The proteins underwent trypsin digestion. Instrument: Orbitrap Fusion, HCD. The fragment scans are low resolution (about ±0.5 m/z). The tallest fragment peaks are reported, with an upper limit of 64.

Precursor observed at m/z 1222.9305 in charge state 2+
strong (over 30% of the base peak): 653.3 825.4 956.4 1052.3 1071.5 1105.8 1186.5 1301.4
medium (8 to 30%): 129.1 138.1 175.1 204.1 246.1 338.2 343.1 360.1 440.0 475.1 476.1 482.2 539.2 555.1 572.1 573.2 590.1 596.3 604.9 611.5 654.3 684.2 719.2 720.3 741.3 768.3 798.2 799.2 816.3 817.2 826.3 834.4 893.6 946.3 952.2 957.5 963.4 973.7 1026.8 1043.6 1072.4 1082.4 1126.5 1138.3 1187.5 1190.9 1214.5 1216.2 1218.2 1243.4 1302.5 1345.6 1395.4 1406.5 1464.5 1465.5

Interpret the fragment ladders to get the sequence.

Precursor m/z 1222.9305, charge 2+, neutral mass 2443.846 Da.

y series | from C-terminus | start H2O + H+ (19.018):
y1 175.1: +156.1 = R
y2 338.2: +163.1 = Y
y4 482.2: +144.0 = a gap that fits G + S (order open)
y5 539.2: +57.0 = G
y6 596.3: +57.1 = G
y7 653.3: +57.0 = G
y8 768.3: +115.0 = D
y9 825.4: +57.1 = G
y10 956.4: +131.0 = M
y11 1071.5: +115.1 = D
y12 1186.5: +115.0 = D
y13 1301.4: +114.9 = D
y14 1464.5: +163.1 = Y
Between the last y ion and the whole peptide (MH+): 980.4 = an open gap

b series read N-terminus first; origin at a proton (1.007):
b(n) 246.1: +245.1 = a gap that fits M + N (order open)
b(n) 360.1: +114.0 = N
b(n) 475.1: +115.0 = D
b(n) 590.1: +115.0 = D
b(n) 719.2: +129.1 = E

Given the precursor mass, the b ion at 719.2 and the y ion at 1464.5 break bonds that are 262.2 apart: a gap that fits D + F, or D + M(+15.99), or M + M, or V + Y (order open)

What the steps support is <gap 245.1>NDDE<gap 262.2>YDDDMGDGGG<gap 144.0>YR; they leave the rest open.

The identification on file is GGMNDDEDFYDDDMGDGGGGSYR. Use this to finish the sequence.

The gap of 245.1 is GGM, calculated 245.083.
The gap of 262.2 is DF, calculated 262.095.
The gap of 144.0 is GS, calculated 144.053.
The whole peptide comes to 2443.844 Da, against 2443.846 measured.

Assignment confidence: high
Annotation: 175.1 -> y1, 246.1 -> b3, 338.2 -> y2, 343.1 -> b4-NH3, 360.1 -> b4, 475.1 -> b5, 482.2 -> y4, 539.2 -> y5, 572.1 -> b6-H2O, 590.1 -> b6, 596.3 -> y6, 653.3 -> y7, 654.3 -> y7 isotope, 719.2 -> b7, 768.3 -> y8, 816.3 -> b8-H2O, 825.4 -> y9, 826.3 -> y9 isotope, 956.4 -> y10, 957.5 -> y10 isotope, 1043.6 -> y19^2, 1071.5 -> y11, 1072.4 -> y11 isotope, 1126.5 -> b10-H2O, 1186.5 -> y12, 1187.5 -> y12 isotope, 1301.4 -> y13, 1302.5 -> y13 isotope, 1464.5 -> y14, 1465.5 -> y14 isotope